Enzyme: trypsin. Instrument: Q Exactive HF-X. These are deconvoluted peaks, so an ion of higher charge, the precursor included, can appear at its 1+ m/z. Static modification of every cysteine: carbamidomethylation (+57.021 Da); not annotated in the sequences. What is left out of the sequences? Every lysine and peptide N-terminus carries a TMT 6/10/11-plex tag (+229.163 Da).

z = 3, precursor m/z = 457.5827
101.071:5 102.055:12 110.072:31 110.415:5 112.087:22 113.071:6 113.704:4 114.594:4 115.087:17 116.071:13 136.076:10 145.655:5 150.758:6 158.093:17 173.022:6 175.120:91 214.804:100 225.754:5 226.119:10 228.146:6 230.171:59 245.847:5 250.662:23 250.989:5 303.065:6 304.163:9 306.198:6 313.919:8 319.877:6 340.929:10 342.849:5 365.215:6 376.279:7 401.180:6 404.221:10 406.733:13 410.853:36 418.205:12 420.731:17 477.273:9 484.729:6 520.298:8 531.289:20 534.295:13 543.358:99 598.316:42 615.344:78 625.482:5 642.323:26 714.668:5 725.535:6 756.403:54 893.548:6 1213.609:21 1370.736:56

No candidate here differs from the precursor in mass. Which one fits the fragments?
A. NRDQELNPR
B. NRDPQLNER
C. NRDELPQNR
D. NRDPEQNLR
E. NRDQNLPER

B, NRDPQLNER. How many b and y ions does each candidate match? 4 for A, 10 for B, 4 for C, 4 for D and 6 for E.

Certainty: confident
Peaks accounted for: imm Q = 101.07, imm E = 102.06, imm R-NH3 = 112.09, y1-NH3 = 158.09, y1 = 175.12, whole tag = 230.17, b2^2 = 250.66, y2 = 304.16, y3-NH3 = 401.18, y3 = 418.21, b5^2 = 420.73, b6^2 = 477.27, y4 = 531.29, b7^2 = 534.30, b3-NH3 = 598.32, b3 = 615.34, y5-NH3 = 642.32, y6 = 756.40, parent = 1370.74